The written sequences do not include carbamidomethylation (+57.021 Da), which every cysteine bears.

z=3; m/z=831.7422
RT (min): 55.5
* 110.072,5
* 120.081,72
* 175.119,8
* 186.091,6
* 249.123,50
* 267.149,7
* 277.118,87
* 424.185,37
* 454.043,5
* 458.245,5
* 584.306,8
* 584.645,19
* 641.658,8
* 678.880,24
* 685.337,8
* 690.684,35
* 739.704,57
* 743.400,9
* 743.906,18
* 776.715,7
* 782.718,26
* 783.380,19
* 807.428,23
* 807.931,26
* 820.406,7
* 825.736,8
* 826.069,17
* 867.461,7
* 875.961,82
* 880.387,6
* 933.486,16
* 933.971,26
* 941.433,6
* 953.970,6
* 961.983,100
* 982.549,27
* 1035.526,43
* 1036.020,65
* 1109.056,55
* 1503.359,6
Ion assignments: 175.119 y1 | 458.245 y3 | 982.549 y9 | 678.880 y12^2+ | 743.400 y13^2+ | 807.428 y14^2+ | 875.961 y15^2+ | 933.486 y16^2+ | 961.983 y17^2+ | 1035.526 y18^2+ | 690.684 y18^3+ | 1109.056 y19^2+ | 739.704 y19^3+ | 782.718 y20^3+ | 277.118 b2 | 424.185 b3 | 867.461 y15-NH3^2+ | 249.123 a2 | 825.736 parent-H2O^3+ | 826.069 parent-NH3^3+ | 110.072 immonium H | 120.081 immonium F | 807.931 y14^2+ iso1 | 1036.020 y18^2+ iso1
Likeliest peptide: FEFFGDHQEAFRPGAIVSPWR 0.99
Formula: C118H161N31O30; Calculated monoisotopic mass: 2492.2026 Da; Explained intensity: 84%; Bonds covered: 12 of 20; Source protein: Natural cytotoxicity triggering receptor 3 ligand 1 (NCR3LG1, Q68D85); Protein's organism: Homo sapiens; Measured neutral mass: 2492.205 Da; Residues whose order the peaks leave open: A10-R12, P13-S18, P19-W20

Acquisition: Species: Homo sapiens. Fragmentation was done with HCD.